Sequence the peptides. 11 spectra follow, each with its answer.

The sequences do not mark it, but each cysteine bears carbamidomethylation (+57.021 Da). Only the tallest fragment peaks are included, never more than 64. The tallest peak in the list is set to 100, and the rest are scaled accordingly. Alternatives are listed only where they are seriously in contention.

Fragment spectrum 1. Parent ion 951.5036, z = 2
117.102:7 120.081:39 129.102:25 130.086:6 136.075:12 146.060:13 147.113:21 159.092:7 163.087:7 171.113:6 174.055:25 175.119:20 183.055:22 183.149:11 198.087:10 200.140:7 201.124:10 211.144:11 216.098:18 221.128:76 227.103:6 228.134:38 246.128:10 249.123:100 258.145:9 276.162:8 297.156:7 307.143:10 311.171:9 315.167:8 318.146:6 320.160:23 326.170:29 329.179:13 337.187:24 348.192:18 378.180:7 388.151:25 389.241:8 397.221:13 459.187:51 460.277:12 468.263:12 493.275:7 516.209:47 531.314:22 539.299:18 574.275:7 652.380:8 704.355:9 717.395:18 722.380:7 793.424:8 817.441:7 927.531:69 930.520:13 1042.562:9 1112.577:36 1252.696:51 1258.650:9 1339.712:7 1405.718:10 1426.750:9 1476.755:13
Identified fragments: 147.113 y1; 389.241 y3; 460.277 y4; 531.314 y5; 717.395 y6; 927.531 y8; 1042.562 y9; 1252.696 y11; 1426.750 y13; 249.123 b2; 348.192 b3; 129.102 y1-H2O; 130.086 y1-NH3; 258.145 y2-H2O; 221.128 a2; 183.149 int. PL-CO; 198.087 int. QS-H2O; 200.140 int. VQ-CO; 211.144 int. PL; 216.098 int. QS; 228.134 int. VQ; 297.156 int. VQS-H2O; 315.167 int. VQS; 326.170 int. PLD; 397.221 int. PLW; 468.263 int. PLWA; 539.299 int. PLWAA; 652.380 int. PLWAAL; 120.081 F immonium; 159.092 W immonium
Putative peptide: TFVQSSPLDPLWAALEK (prob. 99%)
Error: -0.4 ppm; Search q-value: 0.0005

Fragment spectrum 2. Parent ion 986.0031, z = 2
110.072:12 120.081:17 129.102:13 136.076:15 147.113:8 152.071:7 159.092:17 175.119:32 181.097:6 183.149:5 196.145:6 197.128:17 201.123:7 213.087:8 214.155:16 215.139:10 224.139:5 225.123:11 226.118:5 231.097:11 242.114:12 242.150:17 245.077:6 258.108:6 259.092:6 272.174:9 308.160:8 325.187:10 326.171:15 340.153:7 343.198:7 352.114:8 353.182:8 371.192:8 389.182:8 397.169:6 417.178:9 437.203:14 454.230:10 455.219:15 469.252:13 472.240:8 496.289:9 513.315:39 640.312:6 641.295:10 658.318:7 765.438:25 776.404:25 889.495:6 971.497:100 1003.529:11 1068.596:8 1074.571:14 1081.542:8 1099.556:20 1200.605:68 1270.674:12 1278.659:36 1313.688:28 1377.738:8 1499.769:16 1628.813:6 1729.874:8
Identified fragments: 175.119 y1; 513.315 y4; 971.497 y8; 1099.556 y9; 1200.605 y10; 1313.688 y11; 1499.769 y12; 1628.813 y13; 242.150 b2; 343.198 b3; 472.240 b4; 658.318 b5; 496.289 y4-NH3; 1081.542 y9-H2O; 224.139 b2-H2O; 225.123 b2-NH3; 325.187 b3-H2O; 326.171 b3-NH3; 454.230 b4-H2O; 640.312 b5-H2O; 641.295 b5-NH3; 214.155 a2; 197.128 int. LT-H2O; 213.087 int. TE-H2O; 215.139 int. LT; 226.118 int. QP; 231.097 int. TE; 417.178 int. TEW; 159.092 W immonium
Putative peptide: QLTEWITQPMTEPQLR (prob. 99%)
Error: -0.8 ppm; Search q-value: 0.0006

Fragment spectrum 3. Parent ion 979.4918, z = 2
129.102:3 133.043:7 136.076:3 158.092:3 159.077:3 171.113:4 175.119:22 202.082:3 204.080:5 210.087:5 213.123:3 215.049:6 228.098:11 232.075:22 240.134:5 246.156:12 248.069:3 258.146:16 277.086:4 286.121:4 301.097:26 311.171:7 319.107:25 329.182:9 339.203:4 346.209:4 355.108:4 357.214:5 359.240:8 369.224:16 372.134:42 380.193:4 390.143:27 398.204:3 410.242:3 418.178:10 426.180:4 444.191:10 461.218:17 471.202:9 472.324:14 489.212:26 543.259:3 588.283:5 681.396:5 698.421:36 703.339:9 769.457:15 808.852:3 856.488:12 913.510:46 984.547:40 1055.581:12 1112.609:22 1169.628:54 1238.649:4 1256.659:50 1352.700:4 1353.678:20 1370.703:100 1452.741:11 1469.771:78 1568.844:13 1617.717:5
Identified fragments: 175.119 y1; 246.156 y2; 359.240 y3; 472.324 y4; 698.421 y6; 769.457 y7; 856.488 y8; 913.510 y9; 984.547 y10; 1055.581 y11; 1112.609 y12; 1169.628 y13; 1256.659 y14; 1370.703 y15; 1469.771 y16; 1568.844 y17; 232.075 b2; 319.107 b3; 390.143 b4; 489.212 b5; 588.283 b6; 158.092 y1-NH3; 681.396 y6-NH3; 1238.649 y14-H2O; 1352.700 y15-H2O; 1353.678 y15-NH3; 1452.741 y16-NH3; 301.097 b3-H2O; 372.134 b4-H2O; 471.202 b5-H2O; 204.080 a2; 461.218 a5; 159.077 int. SA; 171.113 int. AV; 202.082 int. NS; 240.134 int. SAV-H2O; 248.069 int. CS; 258.146 int. SAV; 357.214 int. SAVV; 418.178 int. CSAV; 133.043 C(cam) immonium
Putative peptide: ACSAVVNSGGAAGSAPELLAR (prob. 99%)
Error: +0.2 ppm; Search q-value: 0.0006

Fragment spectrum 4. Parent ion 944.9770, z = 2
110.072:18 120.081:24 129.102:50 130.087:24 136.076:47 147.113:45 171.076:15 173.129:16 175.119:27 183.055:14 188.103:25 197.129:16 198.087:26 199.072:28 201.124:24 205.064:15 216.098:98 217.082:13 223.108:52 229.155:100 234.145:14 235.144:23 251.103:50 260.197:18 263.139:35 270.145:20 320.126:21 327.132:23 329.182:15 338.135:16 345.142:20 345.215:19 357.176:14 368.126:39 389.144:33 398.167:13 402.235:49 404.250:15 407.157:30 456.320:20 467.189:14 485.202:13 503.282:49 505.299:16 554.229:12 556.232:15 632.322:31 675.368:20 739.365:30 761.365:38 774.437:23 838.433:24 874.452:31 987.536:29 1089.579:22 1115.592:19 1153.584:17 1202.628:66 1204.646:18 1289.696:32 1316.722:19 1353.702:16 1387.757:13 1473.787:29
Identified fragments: 147.113 y1; 345.215 y3; 402.235 y4; 503.282 y5; 632.322 y6; 761.365 y7; 874.452 y8; 987.536 y9; 1115.592 y10; 1202.628 y11; 1473.787 y14; 216.098 b2; 345.142 b3; 129.102 y1-H2O; 130.087 y1-NH3; 198.087 b2-H2O; 199.072 b2-NH3; 327.132 b3-H2O; 398.167 b4-H2O; 485.202 b5-H2O; 556.232 b6-H2O; 188.103 a2; 329.182 int. LSQ; 357.176 int. TGPT
Putative peptide: NTEASALSQLIEETGPTK (prob. 99%)
Error: -1.6 ppm; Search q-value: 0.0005

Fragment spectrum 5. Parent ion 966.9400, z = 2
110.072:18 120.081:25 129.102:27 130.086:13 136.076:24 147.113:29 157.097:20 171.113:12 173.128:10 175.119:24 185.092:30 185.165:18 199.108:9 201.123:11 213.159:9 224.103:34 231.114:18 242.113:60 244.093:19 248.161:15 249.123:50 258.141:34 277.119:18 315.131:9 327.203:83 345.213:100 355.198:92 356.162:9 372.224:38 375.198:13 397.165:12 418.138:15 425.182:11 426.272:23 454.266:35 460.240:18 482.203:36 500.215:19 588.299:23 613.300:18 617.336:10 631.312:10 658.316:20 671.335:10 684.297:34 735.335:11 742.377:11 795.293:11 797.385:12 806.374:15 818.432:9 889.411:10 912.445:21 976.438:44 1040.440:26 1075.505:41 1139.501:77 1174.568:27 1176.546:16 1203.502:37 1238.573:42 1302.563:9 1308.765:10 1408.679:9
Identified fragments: 147.113 y1; 248.161 y2; 345.213 y3; 460.240 y4; 588.299 y6; 735.335 y7; 806.374 y8; 1040.440 y10; 1203.502 y11; 1302.563 y12; 277.119 b2; 631.312 b6; 129.102 y1-H2O; 130.086 y1-NH3; 327.203 y3-H2O; 671.335 y7-CH4SO; 742.377 y8-CH4SO; 889.411 y9-CH4SO; 976.438 y10-CH4SO; 1139.501 y11-CH4SO; 1238.573 y12-CH4SO; 1408.679 y14-CH4SO; 356.162 b3-H2O; 500.215 b5-H2O; 613.300 b6-H2O; 249.123 a2; 224.103 int. PSG-H2O; 242.113 int. PSG; 244.093 int. GAD; 355.198 int. PSGL; 454.266 int. PSGLV; 120.081 F immonium; 136.076 Y immonium
Putative peptide: EFPSGLVYSM(+15.99)AM(+15.99)GADPTK (prob. 99%)
Error: +0.5 ppm; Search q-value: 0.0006

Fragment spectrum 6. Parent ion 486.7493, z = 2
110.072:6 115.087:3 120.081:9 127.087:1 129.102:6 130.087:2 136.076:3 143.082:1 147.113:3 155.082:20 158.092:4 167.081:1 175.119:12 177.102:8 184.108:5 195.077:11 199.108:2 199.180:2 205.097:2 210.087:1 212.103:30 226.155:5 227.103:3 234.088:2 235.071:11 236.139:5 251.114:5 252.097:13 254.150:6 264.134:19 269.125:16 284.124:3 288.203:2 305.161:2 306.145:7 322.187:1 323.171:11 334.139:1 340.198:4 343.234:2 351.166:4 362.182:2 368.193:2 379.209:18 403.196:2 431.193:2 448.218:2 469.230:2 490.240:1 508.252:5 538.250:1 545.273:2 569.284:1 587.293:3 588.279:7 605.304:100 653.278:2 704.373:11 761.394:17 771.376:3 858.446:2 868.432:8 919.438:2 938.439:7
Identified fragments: 175.119 y1; 322.187 y2; 379.209 y3; 508.252 y4; 605.304 y5; 704.373 y6; 761.394 y7; 858.446 y8; 212.103 b2; 269.125 b3; 368.193 b4; 158.092 y1-NH3; 305.161 y2-NH3; 362.182 y3-NH3; 490.240 y4-H2O; 587.293 y5-H2O; 588.279 y5-NH3; 195.077 b2-NH3; 251.114 b3-H2O; 252.097 b3-NH3; 351.166 b4-NH3; 448.218 b5-NH3; 184.108 a2; 340.198 a4; 127.087 int. PG-CO; 155.082 int. PG; 177.102 int. GF-CO; 199.108 int. PE-CO; 205.097 int. GF; 227.103 int. PE; 254.150 int. PGV; 284.124 int. PEG; 334.139 int. EGF; 431.193 int. PEGF; 120.081 F immonium
Putative peptide: NPGVPEGFR (prob. 99%)
Error: +1.6 ppm; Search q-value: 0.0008

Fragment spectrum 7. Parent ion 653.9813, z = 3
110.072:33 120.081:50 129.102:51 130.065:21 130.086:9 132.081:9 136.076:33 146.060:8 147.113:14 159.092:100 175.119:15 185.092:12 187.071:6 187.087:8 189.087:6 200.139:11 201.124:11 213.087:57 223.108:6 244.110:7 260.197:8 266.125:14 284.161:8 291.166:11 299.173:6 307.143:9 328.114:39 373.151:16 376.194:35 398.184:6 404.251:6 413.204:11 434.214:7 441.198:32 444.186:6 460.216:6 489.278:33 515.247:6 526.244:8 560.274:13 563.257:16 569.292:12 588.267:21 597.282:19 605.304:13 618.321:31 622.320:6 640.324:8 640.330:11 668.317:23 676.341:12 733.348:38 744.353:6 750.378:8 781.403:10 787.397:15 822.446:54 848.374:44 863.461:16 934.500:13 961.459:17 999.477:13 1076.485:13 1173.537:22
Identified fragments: 175.119 y1; 376.194 y3; 489.278 y4; 618.321 y5; 733.348 y6; 848.374 y7; 961.459 y8; 1076.485 y9; 1173.537 y10; 200.139 b2; 640.330 b6; 787.397 b7; 999.477 b9; 622.320 b6-H2O; 434.214 b8-NH3++; 328.114 int. PDD; 441.198 int. PDDL; 588.267 int. PDDLF; 120.081 F immonium
Putative peptide: AKPDDLFPDIDDELSNR (prob. 99%)
Error: -0.0 ppm; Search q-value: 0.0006

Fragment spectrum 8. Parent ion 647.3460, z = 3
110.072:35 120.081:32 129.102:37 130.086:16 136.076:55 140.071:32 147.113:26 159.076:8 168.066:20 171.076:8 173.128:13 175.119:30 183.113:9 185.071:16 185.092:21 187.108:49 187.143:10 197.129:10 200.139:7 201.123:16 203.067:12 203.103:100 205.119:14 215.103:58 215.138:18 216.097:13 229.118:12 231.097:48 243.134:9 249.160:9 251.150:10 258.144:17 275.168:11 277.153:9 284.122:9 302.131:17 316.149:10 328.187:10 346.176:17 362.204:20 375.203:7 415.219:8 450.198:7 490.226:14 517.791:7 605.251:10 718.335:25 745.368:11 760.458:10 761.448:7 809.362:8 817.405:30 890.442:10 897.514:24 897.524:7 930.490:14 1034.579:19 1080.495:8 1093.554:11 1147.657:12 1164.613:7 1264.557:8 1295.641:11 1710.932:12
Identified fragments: 147.113 y1; 275.168 y2; 362.204 y3; 760.458 y7; 897.514 y8; 1034.579 y9; 517.791 y9++; 1147.657 y10; 231.097 b2; 129.102 y1-H2O; 130.086 y1-NH3; 258.144 y2-NH3; 203.103 a2; 375.203 int. NFL; 450.198 int. STNF; 110.072 H immonium; 120.081 F immonium
Putative peptide: TESTNFLLHHLTALSQK (prob. 99%)
Error: -0.1 ppm; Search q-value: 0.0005

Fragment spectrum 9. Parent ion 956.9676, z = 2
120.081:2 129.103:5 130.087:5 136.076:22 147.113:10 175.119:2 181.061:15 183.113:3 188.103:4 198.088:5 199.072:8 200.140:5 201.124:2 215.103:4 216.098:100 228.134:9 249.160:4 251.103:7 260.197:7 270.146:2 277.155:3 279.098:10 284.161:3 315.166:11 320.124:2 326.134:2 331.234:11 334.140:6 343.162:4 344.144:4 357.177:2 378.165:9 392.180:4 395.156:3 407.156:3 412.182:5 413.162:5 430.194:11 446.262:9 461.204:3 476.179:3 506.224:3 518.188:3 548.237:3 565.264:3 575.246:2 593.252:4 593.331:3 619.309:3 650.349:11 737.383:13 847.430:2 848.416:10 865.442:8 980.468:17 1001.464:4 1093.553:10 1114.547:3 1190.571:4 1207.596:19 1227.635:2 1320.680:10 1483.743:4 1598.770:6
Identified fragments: 147.113 y1; 260.197 y2; 331.234 y3; 446.262 y4; 593.331 y5; 650.349 y6; 737.383 y7; 865.442 y8; 980.468 y9; 1093.553 y10; 1207.596 y11; 1320.680 y12; 1483.743 y13; 1598.770 y14; 216.098 b2; 315.166 b3; 430.194 b4; 593.252 b5; 129.103 y1-H2O; 130.087 y1-NH3; 847.430 y8-H2O; 848.416 y8-NH3; 1190.571 y11-NH3; 198.088 b2-H2O; 199.072 b2-NH3; 412.182 b4-H2O; 413.162 b4-NH3; 575.246 b5-H2O; 188.103 a2; 565.264 a5; 200.140 int. QV-CO; 215.103 int. VD; 228.134 int. QV; 249.160 int. YL-CO; 251.103 int. DY-CO; 277.155 int. YL; 279.098 int. DY; 320.124 int. GFD; 334.140 int. FDA; 343.162 int. QVD; 357.177 int. LDQ; 378.165 int. VDY; 392.180 int. DYL; 407.156 int. SGFD; 506.224 int. QVDY; 120.081 F immonium; 136.076 Y immonium
Putative peptide: SQVDYLNLDQSGFDALK (prob. 99%)
Error: -0.4 ppm; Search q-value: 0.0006

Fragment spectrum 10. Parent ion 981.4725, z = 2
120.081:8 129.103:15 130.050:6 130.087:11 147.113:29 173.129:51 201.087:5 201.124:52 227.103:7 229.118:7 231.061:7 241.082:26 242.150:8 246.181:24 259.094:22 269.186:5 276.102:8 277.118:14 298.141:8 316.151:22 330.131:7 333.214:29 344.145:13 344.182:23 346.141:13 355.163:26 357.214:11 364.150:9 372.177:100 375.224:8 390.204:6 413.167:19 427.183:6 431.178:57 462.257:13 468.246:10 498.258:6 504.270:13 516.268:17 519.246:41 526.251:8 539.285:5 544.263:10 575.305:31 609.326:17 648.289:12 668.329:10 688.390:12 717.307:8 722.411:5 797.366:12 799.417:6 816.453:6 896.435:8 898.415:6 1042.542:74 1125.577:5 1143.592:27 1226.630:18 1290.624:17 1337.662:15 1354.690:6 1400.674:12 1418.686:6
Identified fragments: 147.113 y1; 246.181 y2; 375.224 y3; 504.270 y4; 575.305 y5; 688.390 y6; 816.453 y7; 1042.542 y9; 1143.592 y10; 1290.624 y11; 1418.686 y12; 201.124 b2; 316.151 b3; 431.178 b4; 544.263 b5; 129.103 y1-H2O; 130.087 y1-NH3; 357.214 y3-H2O; 799.417 y7-NH3; 1125.577 y10-H2O; 1226.630 y11-CH4SO; 1354.690 y12-CH4SO; 1400.674 y12-H2O; 298.141 b3-H2O; 413.167 b4-H2O; 526.251 b5-H2O; 173.129 a2; 516.268 a5; 201.087 int. AE; 227.103 int. PE; 229.118 int. LD; 231.061 int. DD; 241.082 int. EE-H2O; 242.150 int. IQ; 259.094 int. EE; 276.102 int. QM(+15.99); 330.131 int. AEE; 344.145 int. LDD; 346.141 int. M(+15.99)TP; 355.163 int. PEQ; 468.246 int. PEQI; 539.285 int. PEQIA; 668.329 int. PEQIAE
Putative peptide: SLDDIQM(+15.99)TPEQIAEEVK (prob. 99%)
Error: +0.3 ppm; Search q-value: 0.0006

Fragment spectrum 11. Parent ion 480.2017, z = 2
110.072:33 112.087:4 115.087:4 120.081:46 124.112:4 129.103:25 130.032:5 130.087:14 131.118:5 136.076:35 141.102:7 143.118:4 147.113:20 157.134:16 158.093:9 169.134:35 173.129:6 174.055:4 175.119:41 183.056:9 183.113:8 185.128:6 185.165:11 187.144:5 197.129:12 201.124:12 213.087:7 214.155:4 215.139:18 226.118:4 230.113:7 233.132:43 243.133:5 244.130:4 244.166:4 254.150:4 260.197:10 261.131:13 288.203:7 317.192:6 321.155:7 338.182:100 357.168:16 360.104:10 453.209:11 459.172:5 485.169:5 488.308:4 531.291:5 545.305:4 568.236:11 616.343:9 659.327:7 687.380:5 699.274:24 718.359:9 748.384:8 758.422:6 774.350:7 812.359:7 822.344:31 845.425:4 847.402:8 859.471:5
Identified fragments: 175.119 y1; 338.182 y2; 453.209 y3; 568.236 y4; 699.274 y5; 812.359 y6; 158.093 y1-NH3; 321.155 y2-NH3; 197.129 b2-CH4SO; 233.132 a2; 112.087 R-NH3 immonium; 136.076 Y immonium
Putative peptide: M(+15.99)LMDDYR (prob. 99%)
Error: +0.0 ppm; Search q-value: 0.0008

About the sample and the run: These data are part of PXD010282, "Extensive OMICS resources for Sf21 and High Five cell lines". Species in the dataset: Spodoptera frugiperda and Trichoplusia ni. The peptides result from digestion with trypsin. The peak lists were processed by MaxQuant, which moves fragments of known charge to their 1+ m/z.